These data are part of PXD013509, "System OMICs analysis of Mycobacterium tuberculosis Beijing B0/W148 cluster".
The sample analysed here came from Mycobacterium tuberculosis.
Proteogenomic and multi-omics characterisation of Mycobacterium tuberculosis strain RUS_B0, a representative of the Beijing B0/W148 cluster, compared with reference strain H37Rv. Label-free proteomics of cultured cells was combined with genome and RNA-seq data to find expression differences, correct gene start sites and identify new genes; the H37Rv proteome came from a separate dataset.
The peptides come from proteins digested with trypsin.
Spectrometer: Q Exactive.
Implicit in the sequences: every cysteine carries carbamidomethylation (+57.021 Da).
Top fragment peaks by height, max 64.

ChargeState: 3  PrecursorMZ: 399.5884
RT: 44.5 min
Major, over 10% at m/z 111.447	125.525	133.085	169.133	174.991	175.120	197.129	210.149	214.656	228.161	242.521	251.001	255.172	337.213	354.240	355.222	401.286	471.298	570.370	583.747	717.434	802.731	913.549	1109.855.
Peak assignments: {"y1": 175.120, "y4": 471.298, "y5": 570.370, "y6": 717.434, "y8": 913.549}
Interpretation: LGLPVFVKPAR [99%]
Chemical formula: C58H97N15O12 | Precursor error: -0.6 ppm | Bonds covered: 5 of 10 | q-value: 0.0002 | Stretches of unproven order: L1-L3, P4-V5, K8-A10